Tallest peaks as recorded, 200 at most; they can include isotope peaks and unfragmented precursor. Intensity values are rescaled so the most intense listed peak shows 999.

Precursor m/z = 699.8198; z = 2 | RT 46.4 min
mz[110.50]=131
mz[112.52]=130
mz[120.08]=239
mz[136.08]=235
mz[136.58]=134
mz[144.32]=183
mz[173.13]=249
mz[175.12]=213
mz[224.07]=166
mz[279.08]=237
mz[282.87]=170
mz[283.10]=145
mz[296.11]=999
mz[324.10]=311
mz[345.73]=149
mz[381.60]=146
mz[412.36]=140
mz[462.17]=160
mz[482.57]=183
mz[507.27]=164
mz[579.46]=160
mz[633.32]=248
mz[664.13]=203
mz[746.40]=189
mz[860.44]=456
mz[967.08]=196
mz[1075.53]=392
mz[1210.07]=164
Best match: C[Carbamidomethyl]YSQNIDTLER [99%]
Chemical formula: C57H91N17O22S; Calculated monoisotopic mass: 1397.6245 Da; Mass error: +0.4 ppm; Bond coverage: 5 of 10; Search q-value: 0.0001; Protein: NAD-dependent protein deacetylase (SIRT2, A0A1P7XN06); Observed mass: 1397.625 Da; Order not shown by the fragments: C1-Y2, S3-Q4, D7-E10
Marked peaks: 136.08 (imm. Y), 175.12 (y_1), 296.11 (a_2), 324.10 (b_2), 633.32 (y_5), 746.40 (y_6), 860.44 (y_7), 1075.53 (y_9)

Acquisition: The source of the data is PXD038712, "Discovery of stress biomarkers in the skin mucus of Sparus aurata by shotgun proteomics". Sample species: Sparus aurata. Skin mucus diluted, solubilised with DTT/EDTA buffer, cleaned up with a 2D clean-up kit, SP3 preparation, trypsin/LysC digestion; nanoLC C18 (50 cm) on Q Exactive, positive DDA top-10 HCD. Proteins were proteolysed with trypsin. The data come from Q Exactive.